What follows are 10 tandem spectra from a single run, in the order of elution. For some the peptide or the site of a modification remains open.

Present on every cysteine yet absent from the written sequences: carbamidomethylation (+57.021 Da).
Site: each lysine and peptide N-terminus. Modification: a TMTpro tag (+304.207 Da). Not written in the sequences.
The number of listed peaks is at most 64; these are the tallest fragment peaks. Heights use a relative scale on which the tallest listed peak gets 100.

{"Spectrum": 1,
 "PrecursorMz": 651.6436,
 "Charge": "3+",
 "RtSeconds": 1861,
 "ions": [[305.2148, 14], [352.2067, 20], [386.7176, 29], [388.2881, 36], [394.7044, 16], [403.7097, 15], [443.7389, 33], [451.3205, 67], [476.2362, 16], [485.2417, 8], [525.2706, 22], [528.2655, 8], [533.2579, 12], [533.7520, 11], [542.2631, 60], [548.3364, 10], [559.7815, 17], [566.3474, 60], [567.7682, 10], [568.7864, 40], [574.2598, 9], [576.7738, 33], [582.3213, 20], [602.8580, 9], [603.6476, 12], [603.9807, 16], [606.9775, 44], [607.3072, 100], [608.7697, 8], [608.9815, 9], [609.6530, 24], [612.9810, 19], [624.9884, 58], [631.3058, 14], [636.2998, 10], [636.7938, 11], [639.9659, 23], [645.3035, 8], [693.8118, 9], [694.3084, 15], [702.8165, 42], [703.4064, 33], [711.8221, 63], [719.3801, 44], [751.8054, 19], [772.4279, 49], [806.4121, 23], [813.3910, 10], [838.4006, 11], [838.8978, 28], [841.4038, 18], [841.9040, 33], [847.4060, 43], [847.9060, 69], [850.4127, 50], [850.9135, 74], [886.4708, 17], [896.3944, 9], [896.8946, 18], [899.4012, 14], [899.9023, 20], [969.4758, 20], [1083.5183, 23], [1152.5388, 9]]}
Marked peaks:
- y1 +K, 451.32
- y2 +D, 566.35
- y3 +H, 703.41
- y3(2+), 352.21
- y6(2+) +YNS[Phospho], 574.26
- b2 +YN, 582.32
- b3 +H, 719.38
- b4 +S, 806.41
- b4(2+), 403.71
- b5 +Y, 969.48
- b5(2+), 485.24
- b6 +N, 1083.52
- b6(2+), 542.26
- b9(2+) +S[Phospho]HD, 751.81
- y2-18, 548.34
- y4-98, 772.43
- y4-98(2+), 386.72
- y5-98, 886.47
- y5-98(2+), 443.74
- y6-98(2+), 525.27
- y7-98(2+), 568.79
- y7-18(2+), 608.77
- b4-18(2+), 394.70
- b5-18(2+), 476.24
- b6-18(2+), 533.26
- b6-17(2+), 533.75
- b7-98, 1152.54
- b7-98(2+), 576.77
- b8-98(2+), 645.30
- b9-98(2+), 702.82
- tag ion, 305.21
First choice: YNHSYNS[Phospho]HDK
Assignment confidence: secure, 99%
Modifications: phosphorylation on S7
Molecular formula: C70[13C]14H124N19[15N]4O28P

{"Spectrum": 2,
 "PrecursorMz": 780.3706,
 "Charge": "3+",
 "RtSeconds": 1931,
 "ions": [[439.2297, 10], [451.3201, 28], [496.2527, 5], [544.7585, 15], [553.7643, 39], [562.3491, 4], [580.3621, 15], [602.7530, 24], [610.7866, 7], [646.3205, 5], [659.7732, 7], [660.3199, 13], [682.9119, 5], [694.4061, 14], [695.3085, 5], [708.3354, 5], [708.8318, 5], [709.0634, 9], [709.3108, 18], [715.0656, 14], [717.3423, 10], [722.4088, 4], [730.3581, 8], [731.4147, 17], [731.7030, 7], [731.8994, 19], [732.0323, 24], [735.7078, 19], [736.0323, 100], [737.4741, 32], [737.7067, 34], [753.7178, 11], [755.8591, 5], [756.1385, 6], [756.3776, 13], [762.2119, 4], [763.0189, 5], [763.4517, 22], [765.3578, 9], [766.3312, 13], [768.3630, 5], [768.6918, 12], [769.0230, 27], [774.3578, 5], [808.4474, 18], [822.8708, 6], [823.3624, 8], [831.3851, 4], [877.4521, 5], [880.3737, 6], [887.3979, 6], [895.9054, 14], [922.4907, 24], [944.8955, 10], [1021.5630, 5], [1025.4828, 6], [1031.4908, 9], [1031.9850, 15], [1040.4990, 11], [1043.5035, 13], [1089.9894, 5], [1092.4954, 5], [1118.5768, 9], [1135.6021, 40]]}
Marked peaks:
- y1 +K, 451.32
- y2 +E, 580.36
- y3 +N, 694.41
- y4 +N, 808.45
- y5 +N, 922.49
- y6 +V, 1021.56
- y7 +N, 1135.60
- b7(2+), 602.75
- b8(2+) +N, 659.77
- b9(2+) +V, 709.31
- b10(2+) +N, 766.33
- b12(2+) +NN, 880.37
- b13(2+) +E, 944.90
- y2-18, 562.35
- y7-17, 1118.58
- b5-98, 877.45
- b5-98(2+), 439.23
- b6-98(2+), 496.25
- b7-98(2+), 553.76
- b8-98(2+), 610.79
- b9-98(2+), 660.32
- b10-98(2+), 717.34
- b12-98(2+), 831.39
- b13-98(2+), 895.91
First choice: REMS[Phospho]SNDNVNNNEK
Assignment confidence: probable, 90%
Other possibilities: REMSS[Phospho]NDNVNNNEK [outside chance, 10%]
These differ only in where the modification sits.
Modifications: phosphorylation on S4
Molecular formula: C78[13C]14H154N25[15N]4O37PS

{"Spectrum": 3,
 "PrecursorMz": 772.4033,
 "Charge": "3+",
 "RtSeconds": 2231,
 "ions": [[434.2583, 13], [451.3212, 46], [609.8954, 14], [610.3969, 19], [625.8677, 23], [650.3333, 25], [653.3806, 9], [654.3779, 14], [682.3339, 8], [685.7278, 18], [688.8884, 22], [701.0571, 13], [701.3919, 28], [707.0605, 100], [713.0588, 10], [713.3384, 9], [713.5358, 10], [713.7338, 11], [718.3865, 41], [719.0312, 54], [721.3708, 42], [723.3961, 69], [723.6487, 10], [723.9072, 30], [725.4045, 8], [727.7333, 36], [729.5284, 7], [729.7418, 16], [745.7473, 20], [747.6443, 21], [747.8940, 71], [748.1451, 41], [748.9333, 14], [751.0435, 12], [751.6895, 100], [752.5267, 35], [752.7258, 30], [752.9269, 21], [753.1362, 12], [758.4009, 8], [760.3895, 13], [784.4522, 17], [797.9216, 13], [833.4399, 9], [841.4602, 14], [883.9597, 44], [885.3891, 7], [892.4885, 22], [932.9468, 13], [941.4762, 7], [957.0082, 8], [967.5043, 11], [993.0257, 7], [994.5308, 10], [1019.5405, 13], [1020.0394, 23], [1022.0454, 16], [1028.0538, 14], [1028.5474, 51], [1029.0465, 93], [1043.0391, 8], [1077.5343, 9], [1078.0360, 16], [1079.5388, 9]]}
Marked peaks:
- y1 +K, 451.32
- y3 +SD, 653.38
- y5 +ST, 841.46
- y9(2+), 797.92
- y10(2+) +A, 833.44
- y12(2+) +SE, 941.48
- b1 +E, 434.26
- b3 +SE, 650.33
- b4 +A, 721.37
- b6(2+) +PK, 625.87
- b7(2+) +G, 654.38
- b12(2+), 932.95
- y7-98, 967.50
- y9-98(2+), 748.93
- y10-98(2+), 784.45
- y12-98(2+), 892.49
- b8-98(2+), 688.89
- b12-98(2+), 883.96
First choice: ESEAPKGS[Phospho]STSDK
Assignment confidence: probable, 95%
Modifications: phosphorylation on S8
Molecular formula: C76[13C]21H163N18[15N]6O37P

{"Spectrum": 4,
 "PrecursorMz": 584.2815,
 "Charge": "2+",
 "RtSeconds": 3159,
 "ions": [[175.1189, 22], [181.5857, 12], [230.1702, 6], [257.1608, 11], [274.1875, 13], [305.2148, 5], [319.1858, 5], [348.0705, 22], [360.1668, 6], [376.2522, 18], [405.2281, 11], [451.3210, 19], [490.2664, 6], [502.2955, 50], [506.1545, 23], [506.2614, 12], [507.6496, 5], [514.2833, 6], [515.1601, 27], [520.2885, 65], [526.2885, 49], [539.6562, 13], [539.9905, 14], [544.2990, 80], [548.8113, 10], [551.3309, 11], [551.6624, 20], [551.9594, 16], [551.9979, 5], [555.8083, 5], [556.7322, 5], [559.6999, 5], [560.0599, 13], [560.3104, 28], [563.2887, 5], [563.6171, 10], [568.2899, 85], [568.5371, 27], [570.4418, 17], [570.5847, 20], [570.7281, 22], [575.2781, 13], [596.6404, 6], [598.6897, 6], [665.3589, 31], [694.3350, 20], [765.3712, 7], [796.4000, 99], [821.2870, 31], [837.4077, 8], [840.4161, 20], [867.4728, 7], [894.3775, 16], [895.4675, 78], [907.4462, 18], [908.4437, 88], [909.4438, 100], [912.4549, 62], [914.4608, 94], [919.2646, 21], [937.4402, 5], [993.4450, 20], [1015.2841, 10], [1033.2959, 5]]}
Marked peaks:
- y1 +R, 175.12
- y2 +V, 274.19
- y3 +M, 405.23
- y4 +Y, 568.29
- b1 +A, 376.25
- b5, 894.38
- b6 +V, 993.45
- y2-17, 257.16
- y6-98, 694.34
- b3-98, 502.30
- b4-98, 665.36
- b5-98, 796.40
- b6-98, 895.47
- p-18(2+), 575.28
- tag ion, 305.21
First choice: AGS[Phospho]YMVR
Assignment confidence: secure, 99%
Modifications: phosphorylation on S3
Molecular formula: C41[13C]7H80N11[15N]2O16PS

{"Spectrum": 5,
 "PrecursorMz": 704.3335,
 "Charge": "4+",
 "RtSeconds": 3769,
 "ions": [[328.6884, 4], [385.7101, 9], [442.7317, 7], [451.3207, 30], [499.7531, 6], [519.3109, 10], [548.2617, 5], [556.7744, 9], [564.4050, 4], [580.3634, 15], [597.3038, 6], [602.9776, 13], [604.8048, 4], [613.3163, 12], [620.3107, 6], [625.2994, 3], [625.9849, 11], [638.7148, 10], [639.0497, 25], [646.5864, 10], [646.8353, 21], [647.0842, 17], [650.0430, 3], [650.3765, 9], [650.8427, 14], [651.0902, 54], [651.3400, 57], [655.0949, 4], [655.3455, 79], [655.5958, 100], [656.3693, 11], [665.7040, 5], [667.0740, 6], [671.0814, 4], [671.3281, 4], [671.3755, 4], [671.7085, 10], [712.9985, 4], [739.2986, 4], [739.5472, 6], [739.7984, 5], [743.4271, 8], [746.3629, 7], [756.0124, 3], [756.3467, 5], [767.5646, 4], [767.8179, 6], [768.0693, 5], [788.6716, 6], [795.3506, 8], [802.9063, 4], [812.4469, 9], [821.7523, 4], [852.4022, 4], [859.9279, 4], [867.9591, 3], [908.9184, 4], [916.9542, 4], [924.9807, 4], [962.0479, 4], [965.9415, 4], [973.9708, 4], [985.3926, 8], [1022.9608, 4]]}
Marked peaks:
- y1 +K, 451.32
- y2 +E, 580.36
- y3 +Y, 743.43
- y9(2+), 795.35
- y11(2+) +NL, 908.92
- y12(2+) +N, 965.94
- y13(2+) +N, 1022.96
- b2 +VD, 519.31
- b3 +H, 656.37
- b3(2+), 328.69
- b4(2+) +N, 385.71
- b5(2+) +N, 442.73
- b6(2+) +N, 499.75
- b7(2+) +N, 556.77
- b8(2+) +L, 613.32
- b16(3+), 788.67
- y4-98, 812.45
- y7-98(2+), 625.30
- y9-98(2+), 746.36
- y10-98(2+), 802.91
- y11-98(2+), 859.93
- y12-98(2+), 916.95
- y13-98(2+), 973.97
- b7-17(2+), 548.26
- b8-17(2+), 604.80
First choice: VDHNNNNLLERNS[Phospho]S[Phospho]YEK
Assignment confidence: secure, 98%
Modifications: phosphorylation on S13 and phosphorylation on S14
Molecular formula: C100[13C]14H184N30[15N]4O44P2

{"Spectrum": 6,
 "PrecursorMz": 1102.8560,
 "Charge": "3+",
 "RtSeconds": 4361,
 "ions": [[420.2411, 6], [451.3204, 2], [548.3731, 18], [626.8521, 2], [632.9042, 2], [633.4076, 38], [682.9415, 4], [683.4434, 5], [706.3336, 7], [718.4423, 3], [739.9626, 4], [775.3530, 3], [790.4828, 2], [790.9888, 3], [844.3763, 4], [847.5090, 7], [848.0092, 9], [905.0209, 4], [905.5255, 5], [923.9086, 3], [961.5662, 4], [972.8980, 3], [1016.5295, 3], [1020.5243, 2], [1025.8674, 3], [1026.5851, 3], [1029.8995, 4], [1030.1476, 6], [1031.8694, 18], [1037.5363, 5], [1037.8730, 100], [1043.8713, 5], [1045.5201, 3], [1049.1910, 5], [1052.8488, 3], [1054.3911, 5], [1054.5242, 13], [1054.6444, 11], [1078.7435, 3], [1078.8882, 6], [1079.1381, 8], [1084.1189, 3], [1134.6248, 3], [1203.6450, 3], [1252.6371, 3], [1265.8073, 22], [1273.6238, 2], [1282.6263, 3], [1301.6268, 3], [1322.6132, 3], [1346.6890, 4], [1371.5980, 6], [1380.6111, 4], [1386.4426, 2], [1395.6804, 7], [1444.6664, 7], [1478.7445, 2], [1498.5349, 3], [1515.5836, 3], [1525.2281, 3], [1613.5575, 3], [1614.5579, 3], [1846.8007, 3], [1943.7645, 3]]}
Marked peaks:
- y1 +K, 451.32
- y2 +P, 548.37
- y6, 1265.81
- y6(2+), 633.41
- y7(2+) +V, 682.94
- y8(2+) +N, 739.96
- y9(2+) +T, 790.48
- y10(2+) +N, 847.51
- y11(2+) +D, 905.02
- y12(2+) +L, 961.57
- b1 +D, 420.24
- b4 +GND, 706.33
- b10, 1498.53
- b11 +D, 1613.56
- b5-98, 775.35
- b11-98, 1515.58
- b19-17(2+), 1371.60
- int PTSK, 718.44
- y7(2+) isotope, 683.44
- y9(2+) isotope, 790.99
- y10(2+) isotope, 848.01
- y11(2+) isotope, 905.53
- b11 isotope, 1614.56
First choice: DGNDS[Phospho]S[Phospho]SEELDNTNVPTSKPK
Assignment confidence: uncertain, 40%
Other possibilities: DGNDS[Phospho]SS[Phospho]EELDNTNVPTSKPK [outside chance, 30%]; DGNDSS[Phospho]S[Phospho]EELDNTNVPTSKPK [outside chance, 25%]
These differ only in where the modification sits.

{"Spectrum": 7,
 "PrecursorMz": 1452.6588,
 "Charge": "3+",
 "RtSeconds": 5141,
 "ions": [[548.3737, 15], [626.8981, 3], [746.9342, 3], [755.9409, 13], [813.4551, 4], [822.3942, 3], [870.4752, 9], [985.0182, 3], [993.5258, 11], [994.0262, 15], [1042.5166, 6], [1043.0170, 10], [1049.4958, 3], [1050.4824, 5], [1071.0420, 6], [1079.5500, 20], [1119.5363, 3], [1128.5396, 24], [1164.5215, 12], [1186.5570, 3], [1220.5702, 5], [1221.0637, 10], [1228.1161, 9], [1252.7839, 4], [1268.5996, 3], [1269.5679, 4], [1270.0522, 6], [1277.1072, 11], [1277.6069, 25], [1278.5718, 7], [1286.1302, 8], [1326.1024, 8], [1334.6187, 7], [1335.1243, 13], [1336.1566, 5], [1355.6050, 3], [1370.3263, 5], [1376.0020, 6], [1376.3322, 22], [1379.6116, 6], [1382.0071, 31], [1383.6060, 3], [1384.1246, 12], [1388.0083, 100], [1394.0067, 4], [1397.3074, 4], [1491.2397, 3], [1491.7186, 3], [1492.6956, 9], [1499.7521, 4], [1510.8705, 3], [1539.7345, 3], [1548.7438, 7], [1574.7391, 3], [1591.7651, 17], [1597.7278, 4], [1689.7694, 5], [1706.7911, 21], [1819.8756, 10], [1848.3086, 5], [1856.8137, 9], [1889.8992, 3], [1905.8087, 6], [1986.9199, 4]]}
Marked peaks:
- y2 +PK, 548.37
- y6, 1252.78
- y6(2+), 626.90
- y8 +EE, 1510.87
- y8(2+), 755.94
- y9(2+) +D, 813.46
- y10(2+) +N, 870.48
- y12(2+) +YT[Phospho], 1042.52
- y14(2+) +GD, 1128.54
- y17(2+) +IS[Phospho]D, 1326.10
- y18(2+) +D, 1383.61
- b7, 1049.50
- b11, 1491.72
- y8-18(2+), 746.93
- y12-98(2+), 993.53
- y14-98(2+), 1079.55
- y14-18(2+), 1119.54
- y16-98(2+), 1220.57
- y17-98(2+), 1277.11
- y18-98(2+), 1334.62
- y12-98(2+) isotope, 994.03
- y12(2+) isotope, 1043.02
- y16-98(2+) isotope, 1221.06
- y17-98(2+) isotope, 1277.61
- y18-98(2+) isotope, 1335.12
First choice: NSSNNNNNNTIVDIS[Phospho]DGDYT[Phospho]NDEEGTNKPK
Assignment confidence: probable, 90%
Modifications: phosphorylation on S15 and phosphorylation on T20
Molecular formula: C154[13C]21H280N44[15N]6O74P2

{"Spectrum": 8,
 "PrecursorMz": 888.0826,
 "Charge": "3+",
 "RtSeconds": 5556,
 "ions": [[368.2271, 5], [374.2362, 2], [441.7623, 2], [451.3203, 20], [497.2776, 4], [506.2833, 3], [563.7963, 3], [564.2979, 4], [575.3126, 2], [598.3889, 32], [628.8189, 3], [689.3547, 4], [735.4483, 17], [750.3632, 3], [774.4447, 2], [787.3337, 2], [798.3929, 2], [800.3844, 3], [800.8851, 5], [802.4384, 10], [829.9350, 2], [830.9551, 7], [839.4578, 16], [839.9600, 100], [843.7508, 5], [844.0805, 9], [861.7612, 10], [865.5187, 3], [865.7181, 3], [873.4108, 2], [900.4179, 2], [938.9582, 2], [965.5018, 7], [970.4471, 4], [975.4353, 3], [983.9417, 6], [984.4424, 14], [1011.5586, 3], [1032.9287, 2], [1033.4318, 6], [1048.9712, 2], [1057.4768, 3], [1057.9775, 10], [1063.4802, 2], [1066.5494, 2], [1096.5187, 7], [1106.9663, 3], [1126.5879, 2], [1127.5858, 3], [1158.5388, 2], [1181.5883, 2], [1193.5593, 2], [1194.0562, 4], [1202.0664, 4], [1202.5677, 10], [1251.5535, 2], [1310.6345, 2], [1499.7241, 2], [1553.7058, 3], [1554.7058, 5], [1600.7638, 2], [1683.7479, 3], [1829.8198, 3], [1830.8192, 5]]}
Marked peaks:
- y1 +K, 451.32
- y2 +F, 598.39
- y3 +H, 735.45
- y3(2+), 368.23
- y4(2+) +F, 441.76
- y5 +E, 1011.56
- y5(2+), 506.28
- y6 +D, 1126.59
- y6(2+), 563.80
- y10(2+), 800.38
- b4, 787.33
- b5 +I, 900.42
- b6 +Y, 1063.48
- b14(2+), 1032.93
- y5-18(2+), 497.28
- y11-17(2+), 873.41
- b3-98, 575.31
- b4-98, 689.35
- b5-98, 802.44
- b6-98, 965.50
- b7-98, 1066.55
- b11-98, 1553.71
- b13-98, 1829.82
- b14-98(2+), 983.94
- b15-98(2+), 1057.48
- b11-98 isotope, 1554.71
- b13-98 isotope, 1830.82
First choice: S[Phospho]SNNIYTNEEDEFHFK
Assignment confidence: favoured, 75%
Other possibilities: SS[Phospho]NNIYTNEEDEFHFK [outside chance, 20%]
These differ only in where the modification sits.

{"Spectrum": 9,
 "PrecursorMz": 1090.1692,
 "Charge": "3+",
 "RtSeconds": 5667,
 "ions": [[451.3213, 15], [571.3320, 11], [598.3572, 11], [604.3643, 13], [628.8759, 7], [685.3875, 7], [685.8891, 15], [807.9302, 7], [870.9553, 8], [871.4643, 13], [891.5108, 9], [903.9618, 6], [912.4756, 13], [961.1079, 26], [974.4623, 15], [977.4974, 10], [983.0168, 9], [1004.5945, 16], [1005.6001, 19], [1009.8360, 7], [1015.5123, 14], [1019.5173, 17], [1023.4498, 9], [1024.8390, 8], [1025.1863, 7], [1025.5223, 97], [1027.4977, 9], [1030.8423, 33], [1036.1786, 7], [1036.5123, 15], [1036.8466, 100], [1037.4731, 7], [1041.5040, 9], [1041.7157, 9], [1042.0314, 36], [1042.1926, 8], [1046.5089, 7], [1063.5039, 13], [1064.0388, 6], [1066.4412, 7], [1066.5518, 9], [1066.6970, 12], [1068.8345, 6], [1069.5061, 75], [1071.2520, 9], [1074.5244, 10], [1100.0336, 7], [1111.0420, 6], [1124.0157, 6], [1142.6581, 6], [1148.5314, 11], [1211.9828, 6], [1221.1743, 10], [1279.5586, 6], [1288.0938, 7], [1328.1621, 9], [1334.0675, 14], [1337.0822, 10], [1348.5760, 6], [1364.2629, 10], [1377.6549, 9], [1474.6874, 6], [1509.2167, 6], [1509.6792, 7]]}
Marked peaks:
- y1 +K, 451.32
- y2 +M[Oxidation], 598.36
- y5 +NM[Oxidation]D, 974.46
- b3 +IAD, 604.36
- b6 +SSL, 891.51
- b7 +L, 1004.59
- b8(2+) +H, 571.33
- b10(2+) +ID, 685.39
- b13(2+) +ENQ, 870.96
- b14-98(2+), 912.48
- p-64(3+), 1068.83
- b13(2+) isotope, 871.46
- b7 isotope, 1005.60
First choice: IADSSLLHIDENQT[Phospho]EEDNM[Oxidation]DM[Oxidation]K
Assignment confidence: probable, 90%
Modifications: phosphorylation on T14, oxidation on M19 and oxidation on M21
Molecular formula: C119[13C]14H217N30[15N]4O54PS2

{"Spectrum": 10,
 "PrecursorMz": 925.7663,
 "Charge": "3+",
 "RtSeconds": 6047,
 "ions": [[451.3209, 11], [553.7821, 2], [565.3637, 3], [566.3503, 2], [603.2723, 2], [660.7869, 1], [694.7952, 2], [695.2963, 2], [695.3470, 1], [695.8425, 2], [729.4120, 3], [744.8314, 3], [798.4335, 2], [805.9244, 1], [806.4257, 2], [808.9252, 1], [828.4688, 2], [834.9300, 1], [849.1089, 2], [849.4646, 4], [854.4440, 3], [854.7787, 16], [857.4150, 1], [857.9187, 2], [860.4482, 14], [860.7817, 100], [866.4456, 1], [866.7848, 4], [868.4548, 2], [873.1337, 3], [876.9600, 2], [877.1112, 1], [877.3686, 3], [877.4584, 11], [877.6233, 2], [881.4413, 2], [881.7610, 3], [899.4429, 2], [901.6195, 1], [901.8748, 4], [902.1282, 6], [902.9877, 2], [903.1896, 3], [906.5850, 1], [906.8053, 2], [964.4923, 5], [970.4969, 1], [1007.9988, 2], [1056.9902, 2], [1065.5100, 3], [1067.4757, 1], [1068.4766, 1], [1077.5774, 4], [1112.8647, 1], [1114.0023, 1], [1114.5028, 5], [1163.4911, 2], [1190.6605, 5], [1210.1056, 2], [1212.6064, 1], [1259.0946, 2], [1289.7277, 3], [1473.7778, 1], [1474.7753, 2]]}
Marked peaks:
- y1 +K, 451.32
- y2 +D, 566.35
- y3 +Y, 729.41
- y6 +GNS[Phospho], 1067.48
- b5, 849.46
- b6 +D, 964.49
- b7 +I, 1077.58
- b8 +I, 1190.66
- b9 +V, 1289.73
- y4-98, 798.43
- y7-98(2+), 553.78
- y9-98(2+), 694.80
- y12-98(2+), 857.42
- b11-98, 1473.78
- b12-98(2+), 805.92
- b17-98(2+), 1114.00
- y9-98(2+) isotope, 695.30
- b12-98(2+) isotope, 806.43
- y12-98(2+) isotope, 857.92
- y6 isotope, 1068.48
- b11-98 isotope, 1474.78
First choice: TNTLDDIIVS[Phospho]DHGNS[Phospho]YDK
Assignment confidence: secure, 99%
Modifications: phosphorylation on S10 and phosphorylation on S15
Molecular formula: C100[13C]14H183N25[15N]4O46P2

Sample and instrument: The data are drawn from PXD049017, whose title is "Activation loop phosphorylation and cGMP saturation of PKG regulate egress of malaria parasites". Material from Plasmodium falciparum 3D7 was analysed. The protein sample was treated with trypsin for digestion. Tandem mass spectra were obtained on Orbitrap Eclipse by means of CID fragmentation.